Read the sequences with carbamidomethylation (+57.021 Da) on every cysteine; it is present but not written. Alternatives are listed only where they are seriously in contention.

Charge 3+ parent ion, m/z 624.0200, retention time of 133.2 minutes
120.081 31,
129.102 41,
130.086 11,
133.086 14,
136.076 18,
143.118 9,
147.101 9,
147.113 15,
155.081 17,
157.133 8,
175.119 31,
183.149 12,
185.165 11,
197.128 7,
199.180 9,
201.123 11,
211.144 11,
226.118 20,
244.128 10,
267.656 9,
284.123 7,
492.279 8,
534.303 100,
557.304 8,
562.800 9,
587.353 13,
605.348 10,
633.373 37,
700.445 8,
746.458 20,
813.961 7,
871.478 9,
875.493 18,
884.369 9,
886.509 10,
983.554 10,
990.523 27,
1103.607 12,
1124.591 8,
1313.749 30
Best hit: KN[+0.9840]ANKPLLDEIVPVYR, strong, 85%; or none of these, very weak, 15%
Modifications: deamidation on N2
Formula: C85H140N22O25
Calculated mass: 1869.0360 Da
Precursor error: +1.2 ppm
Share of listed intensity explained: 60%
Backbone bonds with an ion: 10 of 15
Protein match: Golgi resident protein GCP60 (ACBD3, Q9H3P7)
Position in protein: 469-484
Species: Homo sapiens
Order taken from the database: A3-K5, P6-L7, P13-Y15
Fragment annotation:
mz,ion
136.076,imm. Y
175.119,y(1)
183.149,internal PL-CO
197.128,internal VP
211.144,internal PL
226.118,b(2)-H2O
244.128,b(2)
267.656,y(4)++
534.303,y(4)
557.304,b(5)
562.800,b(10)++
633.373,y(5)
746.458,y(6)
813.961,y(14)++
871.478,y(15)++
875.493,y(7)
990.523,y(8)
1103.607,y(9)
1124.591,b(10)
1313.749,y(11)

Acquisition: Source species: Homo sapiens. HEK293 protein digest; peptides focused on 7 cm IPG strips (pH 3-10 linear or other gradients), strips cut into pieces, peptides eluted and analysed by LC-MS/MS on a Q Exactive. Sample details: run type: fraction series; strain: HEK293; material: cells; dose: 250 µg peptide; fraction: 05. Protease: trypsin. Acquired with HCD fragmentation.